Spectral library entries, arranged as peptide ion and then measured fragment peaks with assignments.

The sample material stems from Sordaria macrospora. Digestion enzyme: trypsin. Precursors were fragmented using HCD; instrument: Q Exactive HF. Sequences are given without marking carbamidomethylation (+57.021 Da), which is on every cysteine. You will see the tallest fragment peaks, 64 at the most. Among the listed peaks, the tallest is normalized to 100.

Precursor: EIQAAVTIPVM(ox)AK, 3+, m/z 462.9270
(101.072, 12) = immonium Q; (110.072, 14); (112.076, 5); (120.081, 21); (129.066, 6);
(129.103, 29) = y1-H2O; (130.087, 34) = y1-NH3; (136.076, 18); (147.113, 19) = y1; (157.098, 5);
(158.092, 5); (159.078, 6); (159.093, 6); (167.056, 14); (169.134, 23);
(175.121, 25); (183.114, 6); (186.123, 6); (187.144, 12); (197.129, 44);
(200.103, 9); (201.123, 5) = y2-NH3; (215.139, 15) = a2; (218.150, 6) = y2; (219.079, 5);
(222.816, 6); (223.064, 5); (225.043, 5); (225.123, 5) = b2-H2O; (235.108, 20);
(242.150, 11) = internal AAV; (246.156, 21); (254.152, 6); (271.140, 11) = internal QAA; (272.170, 12);
(280.165, 7); (281.158, 6) = y5²⁺; (301.188, 24) = y3-CH4SO; (305.107, 5); (325.187, 7);
(341.019, 5); (344.166, 25) = internal PVM(ox); (351.206, 5); (353.182, 44) = b3-H2O; (359.030, 80);
(360.029, 100); (365.185, 31) = y3; (371.193, 17) = b3; (400.256, 11) = y4-CH4SO; (424.220, 32) = b4-H2O;
(429.088, 11); (430.090, 39); (434.237, 6); (436.221, 4); (442.231, 17) = b4;
(468.242, 6); (495.258, 15) = b5-H2O; (497.309, 73) = y5-CH4SO; (513.267, 16) = b5; (549.264, 15);
(561.308, 96) = y5; (662.346, 12); (674.384, 4) = y6; (1347.189, 11)
Match probability: 99%

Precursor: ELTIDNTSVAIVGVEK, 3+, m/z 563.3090
(120.081, 12); (129.103, 28) = y1-H2O; (130.087, 6) = y1-NH3; (136.076, 6); (143.118, 4);
(147.113, 20) = y1; (153.066, 4); (157.097, 6) = internal VG; (157.134, 23) = internal AI-CO; (159.112, 13);
(171.077, 6); (175.119, 5); (185.129, 16) = internal AI; (185.165, 6) = internal IV-CO; (187.145, 40);
(197.129, 37); (198.089, 4); (213.160, 4) = internal IV; (215.140, 73) = a2; (222.516, 11);
(225.125, 20) = b2-H2O; (230.077, 14) = internal DN; (240.134, 6); (243.134, 15) = b2; (256.165, 5) = internal VGV;
(258.146, 36) = y2-H2O; (270.181, 13) = internal IVG; (276.155, 41) = y2; (284.197, 6) = internal VAI; (285.119, 5);
(298.177, 6); (304.152, 4); (305.076, 4); (308.160, 6); (313.115, 11) = internal DNT-H2O;
(326.171, 34) = b3-H2O; (327.205, 4); (330.165, 14) = internal TID; (331.125, 5) = internal DNT; (341.218, 14) = internal AIVG;
(344.181, 11) = b3; (375.223, 14) = y3; (382.135, 6); (385.207, 5) = internal VGVE; (393.250, 20);
(400.142, 4); (411.260, 10); (412.291, 4); (421.243, 7); (432.246, 77) = y4;
(439.256, 5) = b4-H2O; (444.207, 5) = internal TIDN; (531.315, 71) = y5; (591.313, 5); (644.401, 43) = y6;
(715.437, 100) = y7; (751.363, 4); (769.373, 5) = b7-H2O; (814.507, 33) = y8; (815.495, 13);
(838.395, 5); (901.529, 15) = y9; (1344.035, 7); (1344.343, 4)
Match probability: 99%